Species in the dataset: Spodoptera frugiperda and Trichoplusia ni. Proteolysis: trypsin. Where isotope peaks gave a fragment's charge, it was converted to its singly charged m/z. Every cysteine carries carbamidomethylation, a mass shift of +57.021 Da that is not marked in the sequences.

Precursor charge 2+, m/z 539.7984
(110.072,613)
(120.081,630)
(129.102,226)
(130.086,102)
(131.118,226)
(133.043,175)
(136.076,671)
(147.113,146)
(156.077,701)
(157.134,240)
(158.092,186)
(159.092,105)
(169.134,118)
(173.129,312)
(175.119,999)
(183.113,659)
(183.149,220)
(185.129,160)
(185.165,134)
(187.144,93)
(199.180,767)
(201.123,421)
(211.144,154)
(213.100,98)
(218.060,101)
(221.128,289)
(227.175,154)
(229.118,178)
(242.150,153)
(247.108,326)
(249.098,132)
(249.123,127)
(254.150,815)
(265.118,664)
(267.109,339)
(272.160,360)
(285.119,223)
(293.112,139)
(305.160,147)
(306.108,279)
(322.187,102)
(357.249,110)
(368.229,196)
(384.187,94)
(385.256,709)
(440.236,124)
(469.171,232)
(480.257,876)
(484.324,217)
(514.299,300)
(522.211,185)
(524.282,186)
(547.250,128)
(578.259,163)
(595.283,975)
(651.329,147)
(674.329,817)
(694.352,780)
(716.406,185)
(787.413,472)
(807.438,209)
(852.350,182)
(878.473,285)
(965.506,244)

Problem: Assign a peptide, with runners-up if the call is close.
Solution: LSALVDGTFR - 0.99

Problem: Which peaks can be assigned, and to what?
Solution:
175.119  y1
595.283  y5
480.257  y4
254.150  b3-H2O
694.352  y6
183.113  b2-H2O
120.081  imm. F
201.123  b2
272.160  b3
173.129  a2
878.473  y8
965.506  y9
807.438  y7
158.092  y1-NH3
578.259  y5-NH3
305.160  y2-NH3
322.187  y2

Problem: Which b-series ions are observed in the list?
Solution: b2 and b3.

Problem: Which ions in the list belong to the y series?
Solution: y1, y2, y4, y5, y6, y7, y8 and y9.